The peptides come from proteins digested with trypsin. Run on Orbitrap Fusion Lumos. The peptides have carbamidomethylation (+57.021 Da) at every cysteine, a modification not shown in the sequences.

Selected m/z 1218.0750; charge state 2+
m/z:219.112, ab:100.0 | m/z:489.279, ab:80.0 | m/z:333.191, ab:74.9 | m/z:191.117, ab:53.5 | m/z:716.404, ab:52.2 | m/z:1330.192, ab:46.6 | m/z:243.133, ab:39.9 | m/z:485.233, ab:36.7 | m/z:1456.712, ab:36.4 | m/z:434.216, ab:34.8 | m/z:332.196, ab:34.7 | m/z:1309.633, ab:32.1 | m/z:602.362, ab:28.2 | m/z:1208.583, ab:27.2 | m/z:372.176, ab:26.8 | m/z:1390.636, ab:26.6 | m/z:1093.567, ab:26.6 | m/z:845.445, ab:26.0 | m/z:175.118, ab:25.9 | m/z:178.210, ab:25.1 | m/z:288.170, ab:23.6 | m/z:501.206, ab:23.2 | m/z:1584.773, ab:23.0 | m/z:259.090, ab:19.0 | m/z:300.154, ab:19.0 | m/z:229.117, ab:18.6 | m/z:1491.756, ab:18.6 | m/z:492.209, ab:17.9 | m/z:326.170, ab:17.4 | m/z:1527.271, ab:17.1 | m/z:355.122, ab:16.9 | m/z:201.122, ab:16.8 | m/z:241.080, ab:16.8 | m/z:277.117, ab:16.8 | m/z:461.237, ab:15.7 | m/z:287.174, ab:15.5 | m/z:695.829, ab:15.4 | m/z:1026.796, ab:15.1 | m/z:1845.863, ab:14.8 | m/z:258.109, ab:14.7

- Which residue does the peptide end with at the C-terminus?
  It is lysine (K).

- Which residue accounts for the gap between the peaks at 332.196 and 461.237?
  The residue matching the gap of 129.041 is glutamate (E), residue mass 129.043.

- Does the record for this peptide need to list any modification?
  No reportable modification.

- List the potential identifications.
  AFLEEGGFGAFTDTFENLGVWK (confidence 0.99)

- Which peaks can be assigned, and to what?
  191.12 is a2, 219.11 is b2, 241.08 is internal-EE-H2O, 243.13 is internal-LE, 259.09 is internal-EE, 277.12 is internal-FE, 332.20 is b3, 333.19 is y2, 372.18 is internal-LEE, 461.24 is b4, 489.28 is y4, 492.21 is internal-TFEN, 602.36 is y5, 716.40 is y6, 845.45 is y7, 1093.57 is y9, 1208.58 is y10, 1309.63 is y11, 1456.71 is y12, 1584.77 is y14, 1845.86 is y17

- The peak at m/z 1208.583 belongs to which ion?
  The peak at m/z 1208.583 is the ion y10, which here means the last 10 residues (DTFENLGVWK), charge 1+.

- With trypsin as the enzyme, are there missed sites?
  No missed cleavages.